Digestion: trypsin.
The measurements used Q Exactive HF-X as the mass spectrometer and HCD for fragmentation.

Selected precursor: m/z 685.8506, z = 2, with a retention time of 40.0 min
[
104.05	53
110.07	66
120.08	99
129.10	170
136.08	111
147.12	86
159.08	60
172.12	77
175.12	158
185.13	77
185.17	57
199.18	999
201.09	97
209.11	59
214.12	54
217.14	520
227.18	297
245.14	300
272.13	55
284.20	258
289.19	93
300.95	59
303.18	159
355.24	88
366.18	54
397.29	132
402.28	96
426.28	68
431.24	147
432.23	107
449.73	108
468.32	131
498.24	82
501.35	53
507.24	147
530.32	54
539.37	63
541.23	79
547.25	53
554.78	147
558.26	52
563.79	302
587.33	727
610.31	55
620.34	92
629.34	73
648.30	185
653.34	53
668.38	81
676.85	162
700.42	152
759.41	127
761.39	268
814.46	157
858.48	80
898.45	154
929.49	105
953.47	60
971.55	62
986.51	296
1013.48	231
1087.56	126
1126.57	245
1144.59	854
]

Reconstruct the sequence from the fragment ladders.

With m/z 685.8506 and charge 2+, the precursor has a neutral mass of 1369.687 Da.

y ladder, read from the C-terminal end, beginning with water plus a proton (19.018):
y1 175.12: +156.10 = R
y2 303.18: +128.06 = Q
y3 432.23: +129.05 = E
y4 547.25: +115.02 = D
y5 648.30: +101.05 = T
y6 761.39: +113.09 = L/I
y7 898.45: +137.06 = H
y8 1013.48: +115.03 = maybe D
y9 1126.57: +113.09 = L/I
MH+ exceeds the last y ion by 244.12, corresponding to a gap that could be F + P, or L/I + M

b ladder as read from the N-terminus, with a proton (1.007) as the base:
b2 245.14: +244.13 = a gap that could be F + P, or L/I + M
b ion 610.31: +365.17 = an unassigned stretch

Together the steps give <gap 244.13>L<gap 115.03>HLTDEQR, with each open stretch written as its mass. L is written for L/I.

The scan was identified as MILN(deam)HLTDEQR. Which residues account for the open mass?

244.13: MI, 244.125 by calculation
115.03: N(deam), 115.027 by calculation
Peptide mass: 1369.666 Da (calculated).

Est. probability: 99%
Assigned peaks: 175.12 (y1), 303.18 (y2), 432.23 (y3), 547.25 (y4), 648.30 (y5), 761.39 (y6), 898.45 (y7), 449.73 (y7^2+), 1013.48 (y8), 507.24 (y8^2+), 1126.57 (y9), 563.79 (y9^2+), 620.34 (y10^2+), 245.14 (b2), 610.31 (b5), 498.24 (y8-H2O^2+), 554.78 (y9-H2O^2+), 217.14 (a2), 676.85 (precursor-H2O^2+), 366.18 (int(LN(deam)H)), 104.05 (immonium M), 110.07 (immonium H)